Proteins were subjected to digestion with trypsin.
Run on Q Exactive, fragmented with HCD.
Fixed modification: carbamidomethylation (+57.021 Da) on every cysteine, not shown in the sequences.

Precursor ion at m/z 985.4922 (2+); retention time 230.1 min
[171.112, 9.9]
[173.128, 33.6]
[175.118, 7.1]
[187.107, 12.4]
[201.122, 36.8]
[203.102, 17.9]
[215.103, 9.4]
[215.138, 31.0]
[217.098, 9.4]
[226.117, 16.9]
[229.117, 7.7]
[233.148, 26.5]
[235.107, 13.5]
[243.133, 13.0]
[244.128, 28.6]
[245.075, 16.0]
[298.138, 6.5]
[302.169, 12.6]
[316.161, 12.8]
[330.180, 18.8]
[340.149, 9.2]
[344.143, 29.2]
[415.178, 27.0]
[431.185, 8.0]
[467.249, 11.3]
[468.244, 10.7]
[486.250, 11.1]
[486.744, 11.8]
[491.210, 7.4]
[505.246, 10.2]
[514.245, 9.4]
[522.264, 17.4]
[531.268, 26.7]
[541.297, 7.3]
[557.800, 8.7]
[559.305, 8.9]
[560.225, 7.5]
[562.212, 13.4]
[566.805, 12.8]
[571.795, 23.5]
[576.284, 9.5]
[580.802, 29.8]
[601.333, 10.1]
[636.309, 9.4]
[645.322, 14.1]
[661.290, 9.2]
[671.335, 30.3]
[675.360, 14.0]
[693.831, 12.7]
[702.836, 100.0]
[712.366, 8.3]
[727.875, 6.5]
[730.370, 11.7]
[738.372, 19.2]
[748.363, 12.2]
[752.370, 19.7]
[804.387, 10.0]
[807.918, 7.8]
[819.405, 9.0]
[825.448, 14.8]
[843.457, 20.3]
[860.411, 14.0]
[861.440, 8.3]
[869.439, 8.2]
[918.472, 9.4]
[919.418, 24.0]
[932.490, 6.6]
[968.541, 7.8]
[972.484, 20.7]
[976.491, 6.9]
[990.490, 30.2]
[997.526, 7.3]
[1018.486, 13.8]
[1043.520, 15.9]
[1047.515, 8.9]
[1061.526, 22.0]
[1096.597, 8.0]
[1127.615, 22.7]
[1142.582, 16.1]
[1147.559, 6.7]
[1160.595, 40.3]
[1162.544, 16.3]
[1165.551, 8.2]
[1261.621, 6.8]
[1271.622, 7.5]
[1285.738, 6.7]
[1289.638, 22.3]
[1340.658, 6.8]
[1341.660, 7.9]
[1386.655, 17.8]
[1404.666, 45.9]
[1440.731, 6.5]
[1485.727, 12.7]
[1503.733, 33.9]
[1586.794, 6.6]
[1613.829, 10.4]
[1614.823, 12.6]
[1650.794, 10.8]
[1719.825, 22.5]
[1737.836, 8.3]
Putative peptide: EIDKPFLM[+15.9949]AVEDVFSIT
Conf.: near certain
Other possibilities: none close
Chemical formula: C90H140N18O29S
Mass error: -2.8 ppm
Share of listed intensity explained: 69%
Measured neutral mass: 1968.970 Da
Termini: one end was not made by the enzyme
Stretches of unproven order: E1-I2, D3-K4, P5-F6, I16-T17
Assignments: {"702.836": "b12++", "1404.666": "b12", "1160.595": "b10", "201.122": "int(SI)", "1503.733": "b13", "173.128": "int(SI-CO)", "215.138": "a2", "990.490": "b8", "580.802": "b10++", "344.143": "int(VED)", "244.128": "int(DK)", "415.178": "int(AVED)", "531.268": "b9++", "233.148": "y2", "571.795": "b10-H2O++", "1719.825": "b15-H2O", "1289.638": "b11", "1061.526": "b9", "972.484": "b8-H2O", "843.457": "b7", "752.370": "b13++", "1386.655": "b12-H2O", "522.264": "b9-H2O++", "1142.582": "b10-H2O", "245.075": "int(ED)", "1043.520": "b9-H2O", "825.448": "b7-H2O", "645.322": "b11++", "860.411": "b15-H2O++", "235.107": "int(FS)", "243.133": "b2", "1485.727": "b13-H2O", "693.831": "b12-H2O++", "302.169": "y3-H2O", "187.107": "int(DV-CO)", "486.744": "b8-H2O++", "730.370": "b6", "467.249": "y4", "486.250": "b4", "1650.794": "b14", "468.244": "b4-H2O", "505.246": "int(PFLM[+15.9949])", "171.112": "int(AV)", "576.284": "int(PFLM[+15.9949]A)", "217.098": "int(FS-H2O)", "215.103": "int(DV)", "340.149": "b3-H2O", "1737.836": "b15", "712.366": "b6-H2O", "1096.597": "b10-CH4SO", "1341.660": "b12-CH4SO iso1", "229.117": "int(ID)", "1271.622": "b11-H2O", "491.210": "int(EDVF)", "997.526": "b9-CH4SO", "976.491": "parent-H2O++", "1340.658": "b12-CH4SO", "1586.794": "b14-CH4SO"}